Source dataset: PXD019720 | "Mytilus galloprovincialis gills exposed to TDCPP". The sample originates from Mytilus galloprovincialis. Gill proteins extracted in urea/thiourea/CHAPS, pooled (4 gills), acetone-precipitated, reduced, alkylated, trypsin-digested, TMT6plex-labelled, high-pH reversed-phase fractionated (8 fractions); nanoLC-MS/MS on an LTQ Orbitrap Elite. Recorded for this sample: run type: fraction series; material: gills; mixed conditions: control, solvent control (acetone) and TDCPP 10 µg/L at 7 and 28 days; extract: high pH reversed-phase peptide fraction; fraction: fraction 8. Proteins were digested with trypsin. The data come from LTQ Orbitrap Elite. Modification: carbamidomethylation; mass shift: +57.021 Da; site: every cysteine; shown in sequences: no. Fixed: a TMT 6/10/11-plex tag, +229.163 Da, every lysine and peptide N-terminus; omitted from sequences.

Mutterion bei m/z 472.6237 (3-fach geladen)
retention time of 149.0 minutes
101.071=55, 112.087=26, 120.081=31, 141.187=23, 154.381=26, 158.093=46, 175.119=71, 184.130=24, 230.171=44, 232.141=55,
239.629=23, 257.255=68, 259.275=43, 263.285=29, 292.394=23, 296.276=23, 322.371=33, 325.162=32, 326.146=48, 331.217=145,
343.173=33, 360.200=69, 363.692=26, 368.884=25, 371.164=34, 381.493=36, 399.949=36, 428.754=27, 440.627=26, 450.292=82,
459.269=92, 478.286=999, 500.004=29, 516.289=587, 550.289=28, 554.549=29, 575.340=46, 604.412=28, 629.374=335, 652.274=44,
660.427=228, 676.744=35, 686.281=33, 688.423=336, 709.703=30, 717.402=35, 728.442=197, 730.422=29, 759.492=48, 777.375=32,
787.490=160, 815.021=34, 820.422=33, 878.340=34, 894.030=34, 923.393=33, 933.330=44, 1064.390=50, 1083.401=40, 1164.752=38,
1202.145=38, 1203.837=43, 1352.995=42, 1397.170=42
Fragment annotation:
y(1) +R 175.119
y(2) +G 232.141
y(3) +Q 360.200
y(4) +V 459.269
y(5) +G 516.289
y(6) +I 629.374
y(7) +V 728.442
b(1) +T 331.217
b(2) +F 478.286
b(3) +P 575.340
b(4) +I 688.423
b(5) +V 787.490
y(1)-NH3 158.093
y(3)-NH3 343.173
a(2) 450.292
a(4) 660.427
a(5) 759.492
imm Q 101.071
imm R-NH3 112.087
imm F 120.081
tag ion 230.171
Suggested sequence: TFPIVIGVQGR
Reliability: 99%
Not ruled out: none
Precursor mass error: -0.5 ppm | Neutral mass: 1414.849 Da | Residues whose order the peaks leave open: none